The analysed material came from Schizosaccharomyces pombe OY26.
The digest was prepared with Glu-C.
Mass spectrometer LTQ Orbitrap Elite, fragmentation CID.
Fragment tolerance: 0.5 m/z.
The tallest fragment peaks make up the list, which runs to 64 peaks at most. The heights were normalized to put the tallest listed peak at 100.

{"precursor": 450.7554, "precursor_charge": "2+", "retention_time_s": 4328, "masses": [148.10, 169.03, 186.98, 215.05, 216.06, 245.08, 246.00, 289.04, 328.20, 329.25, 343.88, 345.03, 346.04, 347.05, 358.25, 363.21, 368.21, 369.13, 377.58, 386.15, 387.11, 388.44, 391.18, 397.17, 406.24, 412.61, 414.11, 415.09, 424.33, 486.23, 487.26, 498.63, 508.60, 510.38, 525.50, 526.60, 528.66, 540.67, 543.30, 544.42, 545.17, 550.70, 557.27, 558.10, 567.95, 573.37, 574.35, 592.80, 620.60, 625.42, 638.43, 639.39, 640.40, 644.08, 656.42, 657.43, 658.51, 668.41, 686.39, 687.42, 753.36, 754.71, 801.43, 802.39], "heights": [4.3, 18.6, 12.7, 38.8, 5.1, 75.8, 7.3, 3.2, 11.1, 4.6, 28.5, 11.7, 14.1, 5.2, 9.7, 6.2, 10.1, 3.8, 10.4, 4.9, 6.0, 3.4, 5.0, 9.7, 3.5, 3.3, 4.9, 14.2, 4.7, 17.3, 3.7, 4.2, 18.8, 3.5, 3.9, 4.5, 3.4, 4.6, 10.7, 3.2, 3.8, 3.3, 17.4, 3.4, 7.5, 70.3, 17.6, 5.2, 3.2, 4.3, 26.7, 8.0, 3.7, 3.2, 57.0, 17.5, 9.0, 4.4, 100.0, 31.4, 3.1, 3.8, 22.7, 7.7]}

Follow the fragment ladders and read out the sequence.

The precursor at m/z 450.7554, charge 2+, has a neutral mass of 899.496 Da.

The y ladder begins at 19.018 (water plus a proton) and is read from the C-terminus:
y1 148.10: +129.08 = E
y2 245.08: +96.98 = P
y3 358.25: +113.17 = L/I
y4 486.23: +127.98 = K/Q
y5 573.37: +87.14 = S
y6 686.39: +113.02 = L/I
y7 801.43: +115.04 = D
Between the last y ion and the whole peptide (MH+): 99.07 = V

b ions read from the N-terminal end; the starting point is a proton (1.007):
b2 215.05: +214.04 = a gap consistent with D + V, or L/I + T
b3 328.20: +113.15 = L/I
b4 415.09: +86.89 = S
b5 543.30: +128.21 = K/Q
b6 656.42: +113.12 = L/I
b7 753.36: +96.94 = P
Subtract the last b ion from the whole peptide (MH+, less water): 129.13 = E

Match: VDLSKIPE, calculated mass 899.496 Da. Telling L from I or K from Q takes more than these masses.

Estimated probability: 0.99
Assigned peaks:
* 148.10 = y1
* 186.98 = a2
* 215.05 = b2
* 245.08 = y2
* 328.20 = b3
* 343.88 = y6(2+)
* 358.25 = y3
* 397.17 = b4-H2O
* 415.09 = b4
* 486.23 = y4
* 487.26 = y4 iso1
* 543.30 = b5
* 544.42 = b5 iso1
* 573.37 = y5
* 574.35 = y5 iso1
* 638.43 = b6-H2O
* 656.42 = b6
* 657.43 = b6 iso1
* 668.41 = y6-H2O
* 686.39 = y6
* 687.42 = y6 iso1
* 753.36 = b7
* 801.43 = y7
* 802.39 = y7 iso1